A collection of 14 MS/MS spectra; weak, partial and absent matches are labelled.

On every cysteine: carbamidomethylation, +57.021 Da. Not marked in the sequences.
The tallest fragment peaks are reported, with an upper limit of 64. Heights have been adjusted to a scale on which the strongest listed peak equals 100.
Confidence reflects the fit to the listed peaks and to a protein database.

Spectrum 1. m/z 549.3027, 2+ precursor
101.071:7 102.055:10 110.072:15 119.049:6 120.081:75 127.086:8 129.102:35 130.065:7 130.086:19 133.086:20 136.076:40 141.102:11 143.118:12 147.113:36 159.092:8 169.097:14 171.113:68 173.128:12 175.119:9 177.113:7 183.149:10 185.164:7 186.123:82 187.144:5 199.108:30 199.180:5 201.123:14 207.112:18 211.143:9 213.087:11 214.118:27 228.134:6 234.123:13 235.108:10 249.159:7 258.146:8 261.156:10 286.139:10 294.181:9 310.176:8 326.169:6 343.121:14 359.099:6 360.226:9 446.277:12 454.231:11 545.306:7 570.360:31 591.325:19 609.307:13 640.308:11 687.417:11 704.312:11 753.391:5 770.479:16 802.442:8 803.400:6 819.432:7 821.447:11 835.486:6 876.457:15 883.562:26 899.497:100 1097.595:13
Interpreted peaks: -
Peptide candidates: no peptide assigned

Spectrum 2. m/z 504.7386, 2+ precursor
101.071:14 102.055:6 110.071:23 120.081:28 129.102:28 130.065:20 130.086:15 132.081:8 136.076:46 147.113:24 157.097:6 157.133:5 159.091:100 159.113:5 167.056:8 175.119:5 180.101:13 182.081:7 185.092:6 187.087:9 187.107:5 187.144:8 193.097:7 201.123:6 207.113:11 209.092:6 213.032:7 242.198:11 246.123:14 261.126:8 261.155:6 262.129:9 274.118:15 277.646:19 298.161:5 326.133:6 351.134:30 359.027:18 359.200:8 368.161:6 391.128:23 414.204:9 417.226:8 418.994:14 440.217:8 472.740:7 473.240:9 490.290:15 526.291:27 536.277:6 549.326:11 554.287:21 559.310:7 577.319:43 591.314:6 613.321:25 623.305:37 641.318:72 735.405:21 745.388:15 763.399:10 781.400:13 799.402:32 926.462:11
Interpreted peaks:
182.08  y1 +Y
368.16  y2 +W
417.23  b3 +RIM[Oxidation]
554.29  b4 +H
277.65  b4^2
641.32  b5 +S
414.20  b6^2 +W
490.29  b4-CH4SO
536.28  b4-H2O
577.32  b5-CH4SO
623.31  b5-H2O
763.40  b6-CH4SO
242.20  a2
526.29  a4
613.32  a5
472.74  p-CH4SO^2
110.07  imm. H
136.08  imm. Y
159.09  imm. W
Peptide candidates: {"RIM[Oxidation]HSWY": 0.40}

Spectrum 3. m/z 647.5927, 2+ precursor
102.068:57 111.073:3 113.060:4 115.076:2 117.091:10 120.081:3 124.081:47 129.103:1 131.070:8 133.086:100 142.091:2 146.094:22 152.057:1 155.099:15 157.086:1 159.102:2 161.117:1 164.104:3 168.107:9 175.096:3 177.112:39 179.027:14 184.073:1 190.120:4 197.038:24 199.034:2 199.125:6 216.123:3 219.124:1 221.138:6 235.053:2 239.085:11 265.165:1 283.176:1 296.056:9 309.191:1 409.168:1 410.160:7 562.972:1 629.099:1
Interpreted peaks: -
Peptide candidates: no reliable match

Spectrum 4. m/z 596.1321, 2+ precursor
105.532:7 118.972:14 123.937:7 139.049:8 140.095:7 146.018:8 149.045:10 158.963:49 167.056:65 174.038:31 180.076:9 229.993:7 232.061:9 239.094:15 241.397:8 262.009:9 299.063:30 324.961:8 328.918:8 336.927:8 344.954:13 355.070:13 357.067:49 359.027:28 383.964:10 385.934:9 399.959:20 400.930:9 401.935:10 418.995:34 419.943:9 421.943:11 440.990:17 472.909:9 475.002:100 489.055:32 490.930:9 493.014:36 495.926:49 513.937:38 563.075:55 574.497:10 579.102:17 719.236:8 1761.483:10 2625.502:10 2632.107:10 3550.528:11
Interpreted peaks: -
Peptide candidates: not identified

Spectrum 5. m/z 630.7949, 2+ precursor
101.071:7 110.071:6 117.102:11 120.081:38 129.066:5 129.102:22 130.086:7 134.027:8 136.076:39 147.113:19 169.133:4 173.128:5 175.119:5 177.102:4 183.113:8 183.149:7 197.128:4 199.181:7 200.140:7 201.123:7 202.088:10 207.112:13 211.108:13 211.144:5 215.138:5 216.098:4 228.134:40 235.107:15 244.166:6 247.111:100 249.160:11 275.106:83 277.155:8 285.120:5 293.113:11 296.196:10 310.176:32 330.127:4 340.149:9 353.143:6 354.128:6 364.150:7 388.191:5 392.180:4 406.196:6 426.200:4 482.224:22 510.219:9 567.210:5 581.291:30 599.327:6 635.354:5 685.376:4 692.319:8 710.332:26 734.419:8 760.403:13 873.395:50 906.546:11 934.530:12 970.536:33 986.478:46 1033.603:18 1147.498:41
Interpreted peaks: -
Peptide candidates: not identified

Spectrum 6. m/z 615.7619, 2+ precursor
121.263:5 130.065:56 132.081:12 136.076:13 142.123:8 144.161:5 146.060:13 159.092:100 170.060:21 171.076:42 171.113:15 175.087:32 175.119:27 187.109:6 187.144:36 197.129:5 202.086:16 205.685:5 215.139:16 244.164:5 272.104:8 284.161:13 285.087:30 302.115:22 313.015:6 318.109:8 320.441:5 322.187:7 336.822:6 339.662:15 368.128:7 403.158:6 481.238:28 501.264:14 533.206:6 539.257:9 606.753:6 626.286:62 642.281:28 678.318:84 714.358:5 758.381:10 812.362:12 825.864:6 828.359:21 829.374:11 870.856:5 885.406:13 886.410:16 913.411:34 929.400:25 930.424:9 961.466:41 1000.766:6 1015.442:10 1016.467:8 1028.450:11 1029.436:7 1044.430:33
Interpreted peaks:
175.12  y1 +R
929.40  y7
1044.43  y8 +D
302.12  b2 +WD
606.75  p-H2O^2
136.08  imm. Y
159.09  imm. W
Peptide candidates: {"WDSYENFNR": 0.50}

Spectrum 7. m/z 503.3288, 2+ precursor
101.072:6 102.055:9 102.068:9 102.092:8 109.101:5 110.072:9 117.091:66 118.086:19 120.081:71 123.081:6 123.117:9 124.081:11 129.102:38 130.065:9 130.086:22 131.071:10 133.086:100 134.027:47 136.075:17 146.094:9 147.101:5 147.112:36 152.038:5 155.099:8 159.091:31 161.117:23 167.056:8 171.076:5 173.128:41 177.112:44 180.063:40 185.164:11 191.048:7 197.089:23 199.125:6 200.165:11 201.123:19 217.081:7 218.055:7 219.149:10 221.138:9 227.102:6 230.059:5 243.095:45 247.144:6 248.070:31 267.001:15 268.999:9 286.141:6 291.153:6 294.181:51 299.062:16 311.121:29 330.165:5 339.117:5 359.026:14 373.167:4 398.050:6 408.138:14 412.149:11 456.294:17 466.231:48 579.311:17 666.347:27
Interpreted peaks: -
Peptide candidates: unidentified

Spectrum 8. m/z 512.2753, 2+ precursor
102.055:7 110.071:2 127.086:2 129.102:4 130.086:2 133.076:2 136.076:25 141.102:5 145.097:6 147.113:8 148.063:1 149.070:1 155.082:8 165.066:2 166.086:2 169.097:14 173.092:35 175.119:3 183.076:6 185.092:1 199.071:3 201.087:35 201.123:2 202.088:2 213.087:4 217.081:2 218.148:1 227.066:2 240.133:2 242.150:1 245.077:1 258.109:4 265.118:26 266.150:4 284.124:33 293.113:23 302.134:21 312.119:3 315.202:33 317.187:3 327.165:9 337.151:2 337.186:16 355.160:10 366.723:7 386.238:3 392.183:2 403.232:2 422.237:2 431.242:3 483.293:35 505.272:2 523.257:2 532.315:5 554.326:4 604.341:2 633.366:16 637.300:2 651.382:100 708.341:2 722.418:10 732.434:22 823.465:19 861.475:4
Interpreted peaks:
147.11  y1 +K
218.15  y2 +A
315.20  y3 +P
386.24  y4 +A
483.29  y5 +P
242.15  y5^2
554.33  y6 +A
651.38  y7 +P
722.42  y8 +A
823.47  y9 +T
201.09  b2 +AE
302.13  b3 +T
129.10  y1-H2O
130.09  y1-NH3
201.12  y2-NH3
403.23  y9-H2O^2
183.08  b2-H2O
284.12  b3-H2O
355.16  b4-H2O
173.09  a2
141.10  AP-CO internal
169.10  AP internal
240.13  APA internal
266.15  PAP internal
337.19  APAP internal
505.27  PAPAPA internal
102.06  imm. E
202.09  b2 isotope
Peptide candidates: {"AETAPAPAPAK": 0.99}
Order not fixed by the main ion series: A1-E2

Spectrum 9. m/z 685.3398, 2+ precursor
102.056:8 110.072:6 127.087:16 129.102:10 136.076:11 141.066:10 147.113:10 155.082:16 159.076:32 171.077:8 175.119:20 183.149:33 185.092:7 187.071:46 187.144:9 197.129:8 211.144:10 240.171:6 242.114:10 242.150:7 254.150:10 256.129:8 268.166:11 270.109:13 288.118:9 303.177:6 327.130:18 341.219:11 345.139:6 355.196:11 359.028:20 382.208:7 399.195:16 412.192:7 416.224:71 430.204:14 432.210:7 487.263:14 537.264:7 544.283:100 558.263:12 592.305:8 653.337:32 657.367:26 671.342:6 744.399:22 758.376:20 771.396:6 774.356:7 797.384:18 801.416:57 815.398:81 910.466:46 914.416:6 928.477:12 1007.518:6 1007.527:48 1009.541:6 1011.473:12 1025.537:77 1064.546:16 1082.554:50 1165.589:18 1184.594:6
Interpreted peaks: -
Peptide candidates: not identified

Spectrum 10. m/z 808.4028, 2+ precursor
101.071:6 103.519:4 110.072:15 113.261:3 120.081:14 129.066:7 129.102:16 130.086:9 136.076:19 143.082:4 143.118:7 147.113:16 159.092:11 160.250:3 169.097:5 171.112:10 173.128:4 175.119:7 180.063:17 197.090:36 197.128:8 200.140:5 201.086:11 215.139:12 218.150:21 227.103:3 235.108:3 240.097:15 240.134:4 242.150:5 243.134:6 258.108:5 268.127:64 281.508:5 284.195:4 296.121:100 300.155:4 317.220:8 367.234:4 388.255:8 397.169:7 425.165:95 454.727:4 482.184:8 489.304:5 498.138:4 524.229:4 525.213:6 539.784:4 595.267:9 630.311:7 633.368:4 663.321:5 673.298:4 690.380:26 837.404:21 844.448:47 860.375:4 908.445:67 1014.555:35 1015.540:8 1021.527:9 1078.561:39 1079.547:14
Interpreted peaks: -
Peptide candidates: not identified

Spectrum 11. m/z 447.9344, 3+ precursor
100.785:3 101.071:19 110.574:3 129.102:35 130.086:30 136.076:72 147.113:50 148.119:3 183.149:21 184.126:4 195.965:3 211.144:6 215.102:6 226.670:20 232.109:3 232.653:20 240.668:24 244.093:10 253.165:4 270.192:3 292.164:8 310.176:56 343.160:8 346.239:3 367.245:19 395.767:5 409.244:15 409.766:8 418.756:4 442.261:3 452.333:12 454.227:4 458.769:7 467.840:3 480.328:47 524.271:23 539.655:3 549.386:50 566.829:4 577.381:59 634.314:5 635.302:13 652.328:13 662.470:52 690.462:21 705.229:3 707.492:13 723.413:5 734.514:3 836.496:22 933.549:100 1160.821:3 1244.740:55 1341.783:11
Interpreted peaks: -
Peptide candidates: unknown

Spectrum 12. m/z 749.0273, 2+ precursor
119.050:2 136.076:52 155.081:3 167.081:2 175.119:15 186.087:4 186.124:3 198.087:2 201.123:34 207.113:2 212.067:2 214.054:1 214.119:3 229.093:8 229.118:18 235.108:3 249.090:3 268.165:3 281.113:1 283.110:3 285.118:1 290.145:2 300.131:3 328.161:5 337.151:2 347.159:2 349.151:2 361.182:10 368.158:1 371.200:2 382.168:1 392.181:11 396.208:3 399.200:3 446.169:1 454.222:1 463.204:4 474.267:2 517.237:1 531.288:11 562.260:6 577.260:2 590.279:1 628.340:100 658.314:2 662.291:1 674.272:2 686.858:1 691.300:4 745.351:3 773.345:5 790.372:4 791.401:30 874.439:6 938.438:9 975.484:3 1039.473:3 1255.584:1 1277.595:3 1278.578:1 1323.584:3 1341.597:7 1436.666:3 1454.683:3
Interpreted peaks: -
Peptide candidates: unassigned

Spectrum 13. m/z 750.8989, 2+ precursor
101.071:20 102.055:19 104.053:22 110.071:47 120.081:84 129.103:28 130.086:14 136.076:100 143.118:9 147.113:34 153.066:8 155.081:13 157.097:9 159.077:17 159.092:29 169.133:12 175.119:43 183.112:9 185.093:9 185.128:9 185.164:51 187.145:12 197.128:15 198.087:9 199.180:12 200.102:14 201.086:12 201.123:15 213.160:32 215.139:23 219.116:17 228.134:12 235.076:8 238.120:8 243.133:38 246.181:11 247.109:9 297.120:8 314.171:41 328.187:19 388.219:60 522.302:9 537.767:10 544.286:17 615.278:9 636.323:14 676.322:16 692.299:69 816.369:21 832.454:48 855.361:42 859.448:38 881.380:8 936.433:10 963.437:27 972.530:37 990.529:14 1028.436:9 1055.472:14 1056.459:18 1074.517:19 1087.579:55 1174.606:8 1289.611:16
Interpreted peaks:
147.11  y1 +K
388.22  y4 +PGS
859.45  y9
972.53  y10 +I
201.09  b2 +EA
129.10  y1-H2O
130.09  y1-NH3
102.06  a1
101.07  imm. Q
Peptide candidates: {"EAQSLISAAIEPGSK": 0.65}

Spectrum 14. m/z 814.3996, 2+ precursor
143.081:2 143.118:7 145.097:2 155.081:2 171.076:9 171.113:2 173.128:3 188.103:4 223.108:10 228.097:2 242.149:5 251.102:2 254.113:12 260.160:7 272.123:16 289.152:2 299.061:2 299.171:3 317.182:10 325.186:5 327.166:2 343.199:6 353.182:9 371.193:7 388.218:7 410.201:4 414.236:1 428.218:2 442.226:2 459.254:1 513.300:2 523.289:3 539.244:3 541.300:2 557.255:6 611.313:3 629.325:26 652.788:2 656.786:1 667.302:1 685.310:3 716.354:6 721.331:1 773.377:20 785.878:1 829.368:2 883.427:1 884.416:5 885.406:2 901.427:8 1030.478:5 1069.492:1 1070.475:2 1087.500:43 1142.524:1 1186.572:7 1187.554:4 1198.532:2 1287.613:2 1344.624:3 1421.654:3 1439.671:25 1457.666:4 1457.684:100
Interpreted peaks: -
Peptide candidates: unassigned

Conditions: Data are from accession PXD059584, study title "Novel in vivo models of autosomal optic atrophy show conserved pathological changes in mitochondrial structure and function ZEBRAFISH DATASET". Material from Danio rerio was analysed. Proteolysis: trypsin. These spectra were measured on Q Exactive. Multiply charged fragments may be listed at their singly charged m/z, since the data were charge-deconvoluted.